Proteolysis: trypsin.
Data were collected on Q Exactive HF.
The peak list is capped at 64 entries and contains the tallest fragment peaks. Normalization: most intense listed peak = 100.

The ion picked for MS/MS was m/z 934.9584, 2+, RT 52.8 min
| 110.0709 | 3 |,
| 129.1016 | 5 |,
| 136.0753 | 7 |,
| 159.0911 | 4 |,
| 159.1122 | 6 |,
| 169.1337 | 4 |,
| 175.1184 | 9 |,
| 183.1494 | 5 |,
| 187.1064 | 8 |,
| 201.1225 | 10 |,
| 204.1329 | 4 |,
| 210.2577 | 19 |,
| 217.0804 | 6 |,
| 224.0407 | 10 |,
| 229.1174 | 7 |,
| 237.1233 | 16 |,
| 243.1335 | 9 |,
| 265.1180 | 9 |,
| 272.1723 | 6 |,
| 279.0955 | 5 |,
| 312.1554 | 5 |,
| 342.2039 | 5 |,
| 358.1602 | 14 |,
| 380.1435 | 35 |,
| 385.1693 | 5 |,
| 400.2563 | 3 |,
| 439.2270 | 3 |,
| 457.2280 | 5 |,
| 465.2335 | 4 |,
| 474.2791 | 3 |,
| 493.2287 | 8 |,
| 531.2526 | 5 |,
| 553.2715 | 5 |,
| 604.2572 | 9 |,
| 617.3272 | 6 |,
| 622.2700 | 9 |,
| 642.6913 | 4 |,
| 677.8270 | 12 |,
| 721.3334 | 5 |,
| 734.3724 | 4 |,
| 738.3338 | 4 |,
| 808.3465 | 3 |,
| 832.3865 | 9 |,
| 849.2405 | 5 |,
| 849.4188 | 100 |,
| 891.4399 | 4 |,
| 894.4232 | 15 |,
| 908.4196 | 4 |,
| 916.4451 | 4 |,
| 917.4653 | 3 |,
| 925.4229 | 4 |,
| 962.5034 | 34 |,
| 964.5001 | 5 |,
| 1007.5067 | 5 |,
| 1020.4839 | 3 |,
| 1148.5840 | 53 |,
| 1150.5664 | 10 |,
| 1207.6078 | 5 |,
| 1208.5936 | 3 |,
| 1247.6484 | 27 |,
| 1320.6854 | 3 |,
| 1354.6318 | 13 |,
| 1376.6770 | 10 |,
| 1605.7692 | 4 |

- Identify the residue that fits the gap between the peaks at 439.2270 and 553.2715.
  Taking the difference yields 114.0445, in agreement with asparagine (N), residue mass 114.0429.

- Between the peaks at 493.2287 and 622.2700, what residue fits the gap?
  The gap amounts to 129.0413; the matching residue is glutamate (E) at residue mass 129.0426.

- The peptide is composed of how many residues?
  Length: 15 residues.

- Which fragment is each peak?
    175.12 y1+
  439.23 y3+
  553.27 y4+
  849.42 y7+
  962.50 y8+
  1148.58 y9+
  1247.65 y10+
  1376.68 y11+
  265.12 b2+
  380.14 b3+
  493.23 b4+
  622.27 b5+
  721.33 b6+
  832.39 y7-NH3+
  604.26 b5-H2O+
  237.12 a2+
  465.23 a4+
  201.12 int. DL-CO
  229.12 int. DL
  243.13 int. LE
  279.10 int. YD
  342.20 int. LEV
  358.16 int. DLE
  457.23 int. DLEV
  136.08 imm Y
  159.09 imm W

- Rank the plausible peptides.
  TYDLEVWLPAQNTYR - 0.99

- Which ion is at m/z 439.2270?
  The ion y3+ accounts for m/z 439.2270: the last 3 residues (TYR), charge 1+.

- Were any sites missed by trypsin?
  None present.

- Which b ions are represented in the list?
  b2, b3, b4, b5 and b6.

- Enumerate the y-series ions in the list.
  y1, y3, y4, y7, y8, y9, y10 and y11.